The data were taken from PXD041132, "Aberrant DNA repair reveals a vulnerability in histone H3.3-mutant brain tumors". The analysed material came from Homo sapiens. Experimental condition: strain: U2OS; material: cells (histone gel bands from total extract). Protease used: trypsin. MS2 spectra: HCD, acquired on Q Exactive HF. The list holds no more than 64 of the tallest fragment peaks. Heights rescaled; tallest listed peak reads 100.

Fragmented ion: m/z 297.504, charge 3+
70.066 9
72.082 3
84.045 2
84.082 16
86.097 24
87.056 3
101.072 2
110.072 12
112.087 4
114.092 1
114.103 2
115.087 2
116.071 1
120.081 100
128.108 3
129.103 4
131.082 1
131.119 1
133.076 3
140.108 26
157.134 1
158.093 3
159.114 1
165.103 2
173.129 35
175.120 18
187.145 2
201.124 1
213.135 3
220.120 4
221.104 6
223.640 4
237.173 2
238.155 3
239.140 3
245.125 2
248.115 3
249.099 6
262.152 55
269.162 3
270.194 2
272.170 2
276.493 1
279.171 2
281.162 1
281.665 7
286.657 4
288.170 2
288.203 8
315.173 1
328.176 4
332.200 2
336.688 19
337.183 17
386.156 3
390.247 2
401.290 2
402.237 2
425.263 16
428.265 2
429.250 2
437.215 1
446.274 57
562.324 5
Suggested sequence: SIQHHLR, 99%
Elemental formula: C38H63N15O10
Explained intensity: 30%
Bonds covered: 6 of 6
Measured neutral mass: 889.490 Da
Fragment ions: 173.129: a2; 86.097: imm(L/I); 175.120: y1; 337.183: y5-NH3²⁺; 425.263: y3; 110.072: imm(H); 288.203: y2; 281.665: y4²⁺; 562.324: y4; 112.087: imm(R-NH3); 213.135: y3²⁺; 158.093: y1-NH3; 270.194: y2-H2O; 101.072: imm(Q); 402.237: y6²⁺; 84.045: imm(Q-NH3); 201.124: b2